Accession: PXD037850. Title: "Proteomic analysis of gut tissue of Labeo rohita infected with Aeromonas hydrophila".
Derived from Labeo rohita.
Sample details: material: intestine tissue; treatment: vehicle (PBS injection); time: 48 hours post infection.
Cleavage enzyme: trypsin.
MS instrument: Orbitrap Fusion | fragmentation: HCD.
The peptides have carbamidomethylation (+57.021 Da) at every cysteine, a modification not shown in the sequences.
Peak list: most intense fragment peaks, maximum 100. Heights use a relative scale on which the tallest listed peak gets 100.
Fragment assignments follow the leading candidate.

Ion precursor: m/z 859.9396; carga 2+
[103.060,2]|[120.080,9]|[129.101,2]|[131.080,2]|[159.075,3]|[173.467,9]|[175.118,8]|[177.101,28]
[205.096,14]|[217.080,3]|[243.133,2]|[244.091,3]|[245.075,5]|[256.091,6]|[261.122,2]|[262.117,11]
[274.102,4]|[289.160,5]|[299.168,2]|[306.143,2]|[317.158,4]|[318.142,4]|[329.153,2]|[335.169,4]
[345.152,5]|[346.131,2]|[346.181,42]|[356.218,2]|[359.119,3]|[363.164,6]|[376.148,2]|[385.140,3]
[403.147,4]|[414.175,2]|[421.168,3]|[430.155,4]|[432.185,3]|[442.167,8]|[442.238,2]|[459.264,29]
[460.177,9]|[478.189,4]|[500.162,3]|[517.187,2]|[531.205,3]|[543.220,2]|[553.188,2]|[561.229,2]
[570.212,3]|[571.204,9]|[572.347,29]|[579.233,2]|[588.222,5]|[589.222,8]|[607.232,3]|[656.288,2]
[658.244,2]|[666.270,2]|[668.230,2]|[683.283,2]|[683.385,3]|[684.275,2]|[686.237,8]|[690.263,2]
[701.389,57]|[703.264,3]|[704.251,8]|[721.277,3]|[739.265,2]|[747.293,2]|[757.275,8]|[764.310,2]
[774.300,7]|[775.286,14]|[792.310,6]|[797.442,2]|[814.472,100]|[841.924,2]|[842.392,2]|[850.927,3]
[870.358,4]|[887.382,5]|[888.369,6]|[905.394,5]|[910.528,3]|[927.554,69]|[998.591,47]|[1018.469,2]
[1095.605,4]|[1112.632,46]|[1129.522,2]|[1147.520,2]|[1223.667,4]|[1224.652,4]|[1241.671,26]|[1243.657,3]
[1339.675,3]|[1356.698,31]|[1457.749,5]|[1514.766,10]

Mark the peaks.
175.118 (y1 +R); 289.160 (y2 +N); 346.181 (y3 +G); 459.264 (y4 +L); 572.347 (y5 +L); 701.389 (y6 +E); 814.472 (y7 +I); 927.554 (y8 +I); 998.591 (y9 +A); 1112.632 (y10 +N); 1241.671 (y11 +E); 1356.698 (y12 +D); 1457.749 (y13 +T); 1514.766 (y14 +G); 205.096 (b2 +GF); 262.117 (b3 +G); 363.164 (b4 +T); 478.189 (b5 +D); 607.232 (b6 +E); 721.277 (b7 +N); 792.310 (b8 +A); 905.394 (b9 +I); 1018.469 (b10 +I); 1147.520 (b11 +E); 329.153 (y3-NH3); 442.238 (y4-NH3); 797.442 (y7-NH3); 910.528 (y8-NH3); 1095.605 (y10-NH3); 1223.667 (y11-H2O); 1224.652 (y11-NH3); 1339.675 (y12-NH3); 345.152 (b4-H2O); 460.177 (b5-H2O); 589.222 (b6-H2O); 703.264 (b7-H2O); 704.251 (b7-NH3); 774.300 (b8-H2O); 775.286 (b8-NH3); 887.382 (b9-H2O); 888.369 (b9-NH3); 177.101 (a2); 335.169 (a4); 579.233 (a6); 764.310 (a8); 850.927 (prec-H2O 2+); 131.080 (int. GT-CO); 159.075 (int. GT); 217.080 (int. TD); 243.133 (int. IE); 244.091 (int. EN); 245.075 (int. DE); 256.091 (int. GTD-H2O); 274.102 (int. GTD); 299.168 (int. NAI); 306.143 (int. FGT); 356.218 (int. IIE); 359.119 (int. DEN); 421.168 (int. FGTD); 430.155 (int. DENA); 120.080 (immonium F)

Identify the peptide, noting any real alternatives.
GFGTDENAIIELLGNR
Probability: 99%

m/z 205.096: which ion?
The ion b2 gives the peak at m/z 205.096; it corresponds to the first 2 residues (GF), charge 1+.